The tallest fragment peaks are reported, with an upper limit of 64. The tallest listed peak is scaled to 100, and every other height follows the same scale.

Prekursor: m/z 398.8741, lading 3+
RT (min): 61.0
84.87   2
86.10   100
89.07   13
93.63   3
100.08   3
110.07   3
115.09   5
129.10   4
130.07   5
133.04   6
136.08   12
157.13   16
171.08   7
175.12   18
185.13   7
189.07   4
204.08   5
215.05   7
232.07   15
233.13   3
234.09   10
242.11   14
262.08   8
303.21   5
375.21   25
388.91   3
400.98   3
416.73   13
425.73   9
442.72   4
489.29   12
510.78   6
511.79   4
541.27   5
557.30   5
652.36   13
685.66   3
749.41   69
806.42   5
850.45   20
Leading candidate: IAC[+57.0215]TPYWKR 0.99
Elemental formula: C55H83N15O13S; Calculated monoisotopic mass: 1193.6015 Da; Matched intensity: 77%; Order not shown by the fragments: none
Fragment annotation: 86.10 -> imm L/I; 133.04 -> imm C(cam); 136.08 -> imm Y; 157.13 -> a(2); 175.12 -> y(1); 185.13 -> b(2); 204.08 -> int AC[+57.0215]-CO; 232.07 -> int AC[+57.0215]; 234.09 -> int C[+57.0215]T-CO; 262.08 -> int C[+57.0215]T; 303.21 -> y(2); 375.21 -> y(5)(2+); 416.73 -> y(6)-H2O(2+); 425.73 -> y(6)(2+); 489.29 -> y(3); 541.27 -> y(8)(2+); 652.36 -> y(4); 749.41 -> y(5); 850.45 -> y(6)

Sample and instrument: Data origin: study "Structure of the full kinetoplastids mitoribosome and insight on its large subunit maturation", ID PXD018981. The study covers Leishmania tarentolae and Trypanosoma cruzi cruzi. Proteolytic enzyme: trypsin. These spectra were measured on Q Exactive.